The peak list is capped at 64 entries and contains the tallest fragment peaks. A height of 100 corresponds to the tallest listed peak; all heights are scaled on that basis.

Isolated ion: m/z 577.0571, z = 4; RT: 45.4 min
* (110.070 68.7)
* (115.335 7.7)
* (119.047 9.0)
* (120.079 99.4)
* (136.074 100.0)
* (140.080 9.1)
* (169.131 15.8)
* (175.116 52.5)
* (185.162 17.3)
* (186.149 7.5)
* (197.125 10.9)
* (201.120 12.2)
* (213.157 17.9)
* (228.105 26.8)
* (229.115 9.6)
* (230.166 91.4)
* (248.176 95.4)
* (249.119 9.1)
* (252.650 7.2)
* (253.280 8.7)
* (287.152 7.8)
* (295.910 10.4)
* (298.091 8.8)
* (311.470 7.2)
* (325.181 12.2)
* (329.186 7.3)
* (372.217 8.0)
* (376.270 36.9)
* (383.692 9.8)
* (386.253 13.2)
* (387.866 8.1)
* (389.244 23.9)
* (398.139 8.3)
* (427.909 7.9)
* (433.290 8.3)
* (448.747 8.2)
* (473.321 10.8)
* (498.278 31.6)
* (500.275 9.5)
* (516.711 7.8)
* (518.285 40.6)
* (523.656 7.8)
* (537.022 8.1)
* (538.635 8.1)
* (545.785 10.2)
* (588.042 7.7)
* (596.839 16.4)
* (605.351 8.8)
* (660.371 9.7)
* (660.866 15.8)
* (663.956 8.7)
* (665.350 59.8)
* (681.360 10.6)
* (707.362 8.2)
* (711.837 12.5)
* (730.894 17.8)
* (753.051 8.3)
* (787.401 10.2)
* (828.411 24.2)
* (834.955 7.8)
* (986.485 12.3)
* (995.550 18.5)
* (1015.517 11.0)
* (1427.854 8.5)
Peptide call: VLQC[Carbamidomethyl]HK[TMT6plex]PVQASYFETLR
Confidence: almost certain
Alternative assignments: none close
Chemical formula: C101[13C]4H166N27[15N]O28S | Monoisotopic mass: 2304.2252 Da | Error: -11.2 ppm | Intensity explained: 58% | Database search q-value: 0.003 | Precursor neutral mass: 2304.199 Da
Assigned peaks: 136.07 is immonium Y, 120.08 is immonium F, 230.17 is whole tag, 110.07 is immonium H, 665.35 is y5, 175.12 is y1, 518.29 is y4, 498.28 is b6++, 828.41 is y6, 389.24 is y3, 995.55 is b6, 213.16 is b2, 185.16 is a2, 169.13 is PV-CO internal, 986.49 is y8, 325.18 is PVQ internal, 197.13 is PV internal, 660.37 is b9++, 500.28 is y4-H2O, 298.09 is C[Carbamidomethyl]H internal, 372.22 is y3-NH3

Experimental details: The sample material stems from Mus musculus. Experimental condition: run type: fraction series; material: striatum; mixed conditions: vehicle + L-dopa and sitagliptin + L-dopa; fraction: fraction 07. Proteins were digested with trypsin. Recorded with HCD fragmentation (instrument: Orbitrap Exploris 240).